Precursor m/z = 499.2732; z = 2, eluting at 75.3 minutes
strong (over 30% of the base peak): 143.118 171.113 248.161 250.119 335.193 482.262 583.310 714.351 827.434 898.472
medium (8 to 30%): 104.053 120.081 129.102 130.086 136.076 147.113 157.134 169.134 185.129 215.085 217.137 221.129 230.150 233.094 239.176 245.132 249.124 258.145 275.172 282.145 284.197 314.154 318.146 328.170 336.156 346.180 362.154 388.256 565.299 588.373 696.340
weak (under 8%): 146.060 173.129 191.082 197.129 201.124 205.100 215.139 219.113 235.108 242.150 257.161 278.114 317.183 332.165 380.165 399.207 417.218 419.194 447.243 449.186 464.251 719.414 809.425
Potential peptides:
1. VALMTFSTK (99%)
PTMs: none
Formula: C45H76N10O13S
Error: +0.4 ppm
Backbone bonds with an ion: 8 of 8
Protein: Phosphate acetyltransferase (pta, D5RD20)
Residues: 206-214
Protein's organism: Fusobacterium nucleatum
Measured neutral mass: 996.532 Da
Residues the ladder does not order: none
Identified fragments: 147.113 -> y1+ | 248.161 -> y2+ | 335.193 -> y3+ | 482.262 -> y4+ | 583.310 -> y5+ | 714.351 -> y6+ | 827.434 -> y7+ | 898.472 -> y8+ | 171.113 -> b2+ | 284.197 -> b3+ | 129.102 -> y1-H2O+ | 130.086 -> y1-NH3+ | 230.150 -> y2-H2O+ | 317.183 -> y3-H2O+ | 464.251 -> y4-H2O+ | 565.299 -> y5-H2O+ | 696.340 -> y6-H2O+ | 809.425 -> y7-H2O+ | 143.118 -> a2+ | 157.134 -> int AL-CO | 185.129 -> int AL | 205.100 -> int MT-CO | 215.085 -> int MT-H2O | 217.137 -> int LM-CO | 221.129 -> int TF-CO | 233.094 -> int MT | 235.108 -> int FS | 245.132 -> int LM | 249.124 -> int TF | 318.146 -> int TFS-H2O | 328.170 -> int LMT-H2O | 336.156 -> int TFS | 346.180 -> int LMT | 362.154 -> int MTF-H2O | 380.165 -> int MTF | 417.218 -> int ALMT | 104.053 -> M immonium | 120.081 -> F immonium

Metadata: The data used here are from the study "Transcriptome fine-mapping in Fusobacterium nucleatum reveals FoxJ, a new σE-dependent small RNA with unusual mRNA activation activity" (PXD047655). Source species: Fusobacterium nucleatum subsp. nucleatum ATCC 23726. Recorded for this sample: strain: ATCC 23726; material: cells; genome: NZ_CP028109.1. The sample was digested using trypsin. Acquired on Orbitrap Fusion with HCD.